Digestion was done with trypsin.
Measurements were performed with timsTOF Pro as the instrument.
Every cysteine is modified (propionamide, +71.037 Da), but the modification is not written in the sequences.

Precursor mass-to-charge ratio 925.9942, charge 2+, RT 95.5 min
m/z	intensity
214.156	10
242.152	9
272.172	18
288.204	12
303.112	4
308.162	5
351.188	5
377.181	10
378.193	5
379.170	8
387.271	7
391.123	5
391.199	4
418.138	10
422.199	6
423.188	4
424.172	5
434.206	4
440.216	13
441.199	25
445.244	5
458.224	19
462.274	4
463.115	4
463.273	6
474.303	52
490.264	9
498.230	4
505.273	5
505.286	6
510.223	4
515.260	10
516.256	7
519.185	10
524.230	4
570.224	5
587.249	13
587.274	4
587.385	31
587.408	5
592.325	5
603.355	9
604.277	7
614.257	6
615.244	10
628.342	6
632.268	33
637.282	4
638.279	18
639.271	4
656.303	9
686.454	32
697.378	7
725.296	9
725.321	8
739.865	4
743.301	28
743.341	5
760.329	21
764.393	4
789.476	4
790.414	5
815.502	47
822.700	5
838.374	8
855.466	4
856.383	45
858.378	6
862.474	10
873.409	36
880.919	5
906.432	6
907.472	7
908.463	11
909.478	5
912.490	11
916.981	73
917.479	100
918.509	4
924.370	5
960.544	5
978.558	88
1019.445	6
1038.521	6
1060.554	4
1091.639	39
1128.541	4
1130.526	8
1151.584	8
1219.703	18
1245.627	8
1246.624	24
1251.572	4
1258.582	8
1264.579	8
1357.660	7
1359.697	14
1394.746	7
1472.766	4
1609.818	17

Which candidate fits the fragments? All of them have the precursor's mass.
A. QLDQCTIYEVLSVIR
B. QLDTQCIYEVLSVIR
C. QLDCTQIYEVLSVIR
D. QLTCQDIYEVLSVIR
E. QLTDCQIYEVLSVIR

Pick E, QLTDCQIYEVLSVIR. Counting the matched b and y ions gives 13 for A, 15 for B, 15 for C, 13 for D and 17 for E.

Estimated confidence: confident, 99%
Fragment assignments:
precursor-NH3++ 917.479
y8 978.558
precursor-H2O++ 916.981
y4 474.303
y7 815.502
b7-NH3 856.383
y9 1091.639
b7 873.409
b5 632.268
y6 686.454
y5 587.385
b6-NH3 743.301
b4-NH3 441.199
b6 760.329
b4 458.224
y10 1219.703
y13 1609.818
b4-H2O 440.216
y2 288.204
int(TDCQ) 519.185
a2 214.156
int(DCQ) 418.138
b5-NH3 615.244
b2 242.152
b10 1264.579
a5 604.277
y11++ 697.378
y3 387.271
b5-H2O 614.257
b8-NH3 1019.445
y8-H2O 960.544
int(CQ) 303.112